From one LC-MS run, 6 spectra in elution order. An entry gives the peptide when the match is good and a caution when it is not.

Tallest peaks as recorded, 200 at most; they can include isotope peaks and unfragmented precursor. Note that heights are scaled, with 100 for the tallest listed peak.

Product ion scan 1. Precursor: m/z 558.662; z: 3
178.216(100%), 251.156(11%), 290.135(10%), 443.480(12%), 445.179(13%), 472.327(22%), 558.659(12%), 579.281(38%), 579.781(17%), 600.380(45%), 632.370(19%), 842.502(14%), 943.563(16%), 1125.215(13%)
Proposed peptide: KPLTYQTK[+114.0429]QLIAR
Est. probability: 85%
Matched intensity: 28%; Protein: Chromosome transmission fidelity protein 18 homolog (CHTF18, Q8WVB6); Taxon: Homo sapiens
Peak annotations:
  472.327 y4
  600.380 y5 +Q
  943.563 y7 +TK[+114.0429]
  558.659 parent 3+

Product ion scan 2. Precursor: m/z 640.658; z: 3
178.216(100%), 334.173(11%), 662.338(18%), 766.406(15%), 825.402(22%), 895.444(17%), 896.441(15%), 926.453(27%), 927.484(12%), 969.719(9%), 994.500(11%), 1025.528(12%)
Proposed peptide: MNRPAPVEVTYK[+114.0429]NMR
Est. probability: 90%
Matched intensity: 55%; Protein: Protein tyrosine phosphatase type IVA 1 (PTP4A1, Q93096); Taxon: Homo sapiens
Peak annotations:
  662.338 y4
  825.402 y5 +Y
  926.453 y6 +T
  1025.528 y7 +V
  334.173 b6 2+
  766.406 b7 +V
  895.444 b8 +E
  994.500 b9 +V
  896.441 b8 M+1

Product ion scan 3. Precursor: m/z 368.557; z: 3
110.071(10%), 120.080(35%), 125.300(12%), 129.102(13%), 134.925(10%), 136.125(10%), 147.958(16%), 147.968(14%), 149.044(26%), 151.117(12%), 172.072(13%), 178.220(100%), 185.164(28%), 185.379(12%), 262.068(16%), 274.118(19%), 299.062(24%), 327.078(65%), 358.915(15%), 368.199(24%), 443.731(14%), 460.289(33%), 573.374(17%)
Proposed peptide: GNFLVLK[+114.0429]AK
Est. probability: 85%
Matched intensity: 21%; Protein: Zinc phosphodiesterase ELAC protein 2 (ELAC2, Q9BQ52); Taxon: Homo sapiens
Peak annotations:
  460.289 y3 +K[+114.0429]AK
  573.374 y4 +L
  172.072 b2 +GN
  129.102 y1-H2O
  120.080 F immonium

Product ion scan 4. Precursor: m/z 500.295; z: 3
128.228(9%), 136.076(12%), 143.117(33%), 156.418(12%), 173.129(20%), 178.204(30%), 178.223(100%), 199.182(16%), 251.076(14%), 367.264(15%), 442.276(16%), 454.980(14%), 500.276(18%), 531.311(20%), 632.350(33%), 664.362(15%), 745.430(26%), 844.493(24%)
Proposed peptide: AVSLGQVVITK[+114.0429]NR
Est. probability: 90%
Matched intensity: 27%; Protein: Lysine-specific demethylase 4B (KDM4B, O94953); Taxon: Homo sapiens
Peak annotations:
  632.350 y4
  745.430 y5 +I
  844.493 y6 +V
  143.117 a2

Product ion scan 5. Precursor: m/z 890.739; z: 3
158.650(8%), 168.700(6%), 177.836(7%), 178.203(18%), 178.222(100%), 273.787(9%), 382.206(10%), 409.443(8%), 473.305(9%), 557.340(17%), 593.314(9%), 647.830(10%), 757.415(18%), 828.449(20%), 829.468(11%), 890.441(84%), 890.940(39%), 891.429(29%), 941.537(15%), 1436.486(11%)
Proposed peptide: AAAPAPEEEMDEC[+57.0215]EQALAAEPK[+114.0429]AK
Est. probability: 55%
Peak annotations:
  557.340 y4
  757.415 y6 +AE
  828.449 y7 +A
  941.537 y8 +L
  382.206 b5

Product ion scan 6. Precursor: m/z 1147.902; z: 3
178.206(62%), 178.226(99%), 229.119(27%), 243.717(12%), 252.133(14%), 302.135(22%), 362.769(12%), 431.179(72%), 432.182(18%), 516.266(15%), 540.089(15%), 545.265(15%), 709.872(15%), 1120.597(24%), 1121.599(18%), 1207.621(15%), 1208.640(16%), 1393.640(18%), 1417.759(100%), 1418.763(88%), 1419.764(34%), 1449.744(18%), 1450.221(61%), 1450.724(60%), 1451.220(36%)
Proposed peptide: SDVEIPATVTAFSFEDDTVPLSPLK[+114.0429]YMAQR
Est. probability: 60%
Peak annotations:
  1120.597 y8
  1207.621 y9 +S
  1417.759 y11 +PL
  1449.744 y25 2+
  302.135 b3 +SDV
  431.179 b4 +E
  432.182 b4 M+1
  1121.599 y8 M+1
  1418.763 y11 M+1
  1419.764 y11 M+2

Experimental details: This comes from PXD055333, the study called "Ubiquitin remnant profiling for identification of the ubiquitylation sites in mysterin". The sample under study is from Homo sapiens. The sample: strain: HEK293T; material: cells; extract: K-ε-GG ubiquitin remnant peptide enrichment. Digestion was done with trypsin. Fragment spectra were generated by HCD and measured on Orbitrap Fusion Lumos.